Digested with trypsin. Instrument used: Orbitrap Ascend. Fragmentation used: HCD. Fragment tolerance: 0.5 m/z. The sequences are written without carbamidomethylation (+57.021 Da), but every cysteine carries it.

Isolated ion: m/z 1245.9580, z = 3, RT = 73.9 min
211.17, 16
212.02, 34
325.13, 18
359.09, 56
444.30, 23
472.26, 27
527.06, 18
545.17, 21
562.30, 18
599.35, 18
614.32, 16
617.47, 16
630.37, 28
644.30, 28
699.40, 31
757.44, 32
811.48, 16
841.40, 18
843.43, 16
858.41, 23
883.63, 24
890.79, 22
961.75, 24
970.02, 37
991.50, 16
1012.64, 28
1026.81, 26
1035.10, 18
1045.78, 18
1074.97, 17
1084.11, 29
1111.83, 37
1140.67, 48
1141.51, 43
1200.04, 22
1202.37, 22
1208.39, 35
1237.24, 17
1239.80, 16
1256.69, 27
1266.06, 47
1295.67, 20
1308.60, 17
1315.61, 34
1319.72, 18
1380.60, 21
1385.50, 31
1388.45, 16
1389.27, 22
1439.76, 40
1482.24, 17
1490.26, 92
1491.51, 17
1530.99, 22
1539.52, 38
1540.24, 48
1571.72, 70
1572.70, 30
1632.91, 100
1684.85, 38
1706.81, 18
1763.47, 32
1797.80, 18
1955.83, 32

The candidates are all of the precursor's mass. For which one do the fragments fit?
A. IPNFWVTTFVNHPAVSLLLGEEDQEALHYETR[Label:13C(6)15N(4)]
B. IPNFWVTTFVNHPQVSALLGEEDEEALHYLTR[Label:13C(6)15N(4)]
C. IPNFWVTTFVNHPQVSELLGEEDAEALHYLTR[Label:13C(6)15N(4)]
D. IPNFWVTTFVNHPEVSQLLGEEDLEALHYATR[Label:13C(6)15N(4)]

B, i.e. IPNFWVTTFVNHPQVSALLGEEDEEALHYLTR[Label:13C(6)15N(4)].

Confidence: secure
Peak labels:
562.30	y4
699.40	y5
883.63	y7
1012.64	y8
1256.69	y10
1385.50	y11
1571.72	y13
1684.85	y14
1797.80	y15
1955.83	y17
1140.67	y20++
1266.06	y22++
1315.61	y23++
1389.27	y24++
1439.76	y25++
1490.26	y26++
1540.24	y27++
1632.91	y28++
1706.81	y29++
1763.47	y30++
1208.39	y31+++
211.17	b2
325.13	b3
472.26	b4
757.44	b6
858.41	b7
1319.72	b11
970.02	b17++
1026.81	b18++
1111.83	b20++
1530.99	y27-H2O++
444.30	a4
630.37	a5
841.40	b7-NH3 or b14++
1572.70	y13 isotope